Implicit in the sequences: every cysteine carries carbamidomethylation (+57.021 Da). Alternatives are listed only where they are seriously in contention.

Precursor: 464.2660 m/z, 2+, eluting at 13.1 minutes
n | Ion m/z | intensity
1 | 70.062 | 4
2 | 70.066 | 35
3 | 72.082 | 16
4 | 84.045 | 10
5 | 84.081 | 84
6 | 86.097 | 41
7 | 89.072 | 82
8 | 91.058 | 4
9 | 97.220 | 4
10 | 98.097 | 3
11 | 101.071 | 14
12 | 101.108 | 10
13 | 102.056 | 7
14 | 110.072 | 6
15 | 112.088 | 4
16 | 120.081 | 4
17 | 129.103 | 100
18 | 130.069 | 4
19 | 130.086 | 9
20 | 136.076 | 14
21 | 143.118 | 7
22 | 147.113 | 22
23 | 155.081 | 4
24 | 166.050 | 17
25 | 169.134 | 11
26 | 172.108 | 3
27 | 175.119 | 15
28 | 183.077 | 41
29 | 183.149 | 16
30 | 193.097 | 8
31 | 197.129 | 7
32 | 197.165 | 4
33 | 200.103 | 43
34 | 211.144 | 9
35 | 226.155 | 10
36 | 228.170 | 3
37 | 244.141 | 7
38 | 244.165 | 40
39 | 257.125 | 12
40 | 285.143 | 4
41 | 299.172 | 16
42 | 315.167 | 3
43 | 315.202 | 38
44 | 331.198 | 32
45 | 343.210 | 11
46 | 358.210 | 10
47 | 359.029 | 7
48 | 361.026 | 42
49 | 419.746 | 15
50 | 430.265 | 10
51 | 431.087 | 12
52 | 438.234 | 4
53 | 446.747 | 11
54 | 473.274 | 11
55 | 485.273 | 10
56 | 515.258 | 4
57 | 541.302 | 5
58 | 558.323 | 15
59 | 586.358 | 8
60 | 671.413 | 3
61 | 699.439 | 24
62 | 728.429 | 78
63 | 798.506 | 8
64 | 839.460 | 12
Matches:
  AQGLQVSPK, 99%
Molecular formula: C40H70N12O13
Monoisotopic mass: 926.5185 Da
Error: -1.2 ppm
Matched intensity: 60%
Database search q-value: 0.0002
Protein: Dipeptidyl-peptidase (MXAN_2498, Q1D9F6)
Location: 37-45
Taxon: Myxococcus xanthus
Measured neutral mass: 926.517 Da
Order not fixed by the main ion series: A1-Q2
Explained peaks: 70.066 is imm P | 72.082 is imm V | 84.045 is imm Q-NH3 | 84.081 is imm K-NH3 | 86.097 is imm L/I | 101.071 is imm Q | 101.108 is imm K | 129.103 is y1-H2O | 130.086 is y1-NH3 | 147.113 is y1 | 172.108 is a2 | 183.077 is b2-NH3 | 200.103 is b2 | 226.155 is y2-H2O | 244.165 is y2 | 257.125 is b3 | 299.172 is int. QGL | 315.167 is int. QVS | 331.198 is y3 | 419.746 is y8-H2O++ | 430.265 is y4 | 541.302 is y5-NH3 | 558.323 is y5 | 671.413 is y6 | 728.429 is y7 | 839.460 is y8-NH3

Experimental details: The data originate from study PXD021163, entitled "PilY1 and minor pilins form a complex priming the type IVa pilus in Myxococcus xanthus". In terms of species, the sample is from Myxococcus xanthus DK 1622. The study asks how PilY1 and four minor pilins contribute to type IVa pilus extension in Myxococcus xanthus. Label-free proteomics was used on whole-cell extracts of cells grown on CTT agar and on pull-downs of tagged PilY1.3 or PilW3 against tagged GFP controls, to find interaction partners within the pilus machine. Recorded for this sample: strain: DK1622 derivative. Peptides were generated by digestion with trypsin. Run on Q Exactive.